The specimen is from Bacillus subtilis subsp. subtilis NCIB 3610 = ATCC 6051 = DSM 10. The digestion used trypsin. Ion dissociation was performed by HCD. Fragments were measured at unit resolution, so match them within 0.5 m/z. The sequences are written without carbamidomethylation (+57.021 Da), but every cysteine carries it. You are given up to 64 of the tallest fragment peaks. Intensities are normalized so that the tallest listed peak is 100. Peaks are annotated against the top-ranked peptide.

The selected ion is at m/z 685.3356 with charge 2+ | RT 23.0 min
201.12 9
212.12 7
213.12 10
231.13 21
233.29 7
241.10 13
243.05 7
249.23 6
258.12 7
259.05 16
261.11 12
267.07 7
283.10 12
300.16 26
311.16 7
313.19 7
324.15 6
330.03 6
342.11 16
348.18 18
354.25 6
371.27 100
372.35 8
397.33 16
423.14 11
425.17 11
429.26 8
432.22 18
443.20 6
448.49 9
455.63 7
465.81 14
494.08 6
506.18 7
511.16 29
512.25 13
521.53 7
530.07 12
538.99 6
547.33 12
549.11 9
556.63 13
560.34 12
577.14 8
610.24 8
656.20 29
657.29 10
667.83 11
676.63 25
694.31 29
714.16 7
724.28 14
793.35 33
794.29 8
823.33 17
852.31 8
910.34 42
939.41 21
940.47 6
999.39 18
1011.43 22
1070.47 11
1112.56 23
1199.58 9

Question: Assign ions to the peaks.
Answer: 283.10 -> a2, 300.16 -> y5^2+, 311.16 -> b2, 354.25 -> y3-17, 371.27 -> y3, 372.35 -> y3 iso1, 397.33 -> y7^2+, 465.81 -> y8^2+, 549.11 -> a4, 577.14 -> b4, 656.20 -> y6, 657.29 -> y6 iso1, 676.63 -> prec-18^2+, 714.16 -> b5, 793.35 -> y7, 794.29 -> y7 iso1, 999.39 -> b8

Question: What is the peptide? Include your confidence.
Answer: FYEHHGIDPVR (0.99)